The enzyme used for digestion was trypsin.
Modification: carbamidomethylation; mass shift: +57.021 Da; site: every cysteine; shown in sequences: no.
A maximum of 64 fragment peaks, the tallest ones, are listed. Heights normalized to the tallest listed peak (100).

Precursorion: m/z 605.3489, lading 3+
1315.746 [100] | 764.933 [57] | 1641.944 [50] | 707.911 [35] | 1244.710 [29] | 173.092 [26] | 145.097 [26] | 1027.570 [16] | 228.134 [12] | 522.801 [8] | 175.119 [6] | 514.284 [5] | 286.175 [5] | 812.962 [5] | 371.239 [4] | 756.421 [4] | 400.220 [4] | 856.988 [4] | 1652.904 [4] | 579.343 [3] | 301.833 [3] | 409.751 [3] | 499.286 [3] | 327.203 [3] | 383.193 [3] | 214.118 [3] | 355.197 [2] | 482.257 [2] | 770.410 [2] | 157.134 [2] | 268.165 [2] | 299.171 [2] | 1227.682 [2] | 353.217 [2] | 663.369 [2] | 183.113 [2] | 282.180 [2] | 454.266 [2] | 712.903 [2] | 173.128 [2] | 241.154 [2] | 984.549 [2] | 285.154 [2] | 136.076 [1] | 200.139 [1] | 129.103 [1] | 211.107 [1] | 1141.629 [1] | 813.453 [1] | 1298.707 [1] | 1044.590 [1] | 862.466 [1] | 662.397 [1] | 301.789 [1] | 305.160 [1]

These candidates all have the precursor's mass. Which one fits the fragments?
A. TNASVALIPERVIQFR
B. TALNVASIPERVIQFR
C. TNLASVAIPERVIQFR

Candidate B.

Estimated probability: 0.99
Fragment assignments:
y1: 175.119
y5: 662.397
y6 2+: 409.751
y8: 1044.590
y8 2+: 522.801
y9 2+: 579.343
y10: 1244.710
y11: 1315.746
y12 2+: 707.911
y13 2+: 764.933
y14: 1641.944
y15 2+: 856.988
b2: 173.092
b3: 286.175
b4: 400.220
b5: 499.286
y2-NH3: 305.160
y8-NH3: 1027.570
y8-NH3 2+: 514.284
y10-NH3: 1227.682
y13-NH3 2+: 756.421
y14-NH3 2+: 812.962
b3-H2O: 268.165
b4-NH3: 383.193
b5-NH3: 482.257
a2: 145.097
LN-CO internal: 200.139
NV internal: 214.118
LN internal: 228.134
NVA internal: 285.154
ALN internal: 299.171
LNV internal: 327.203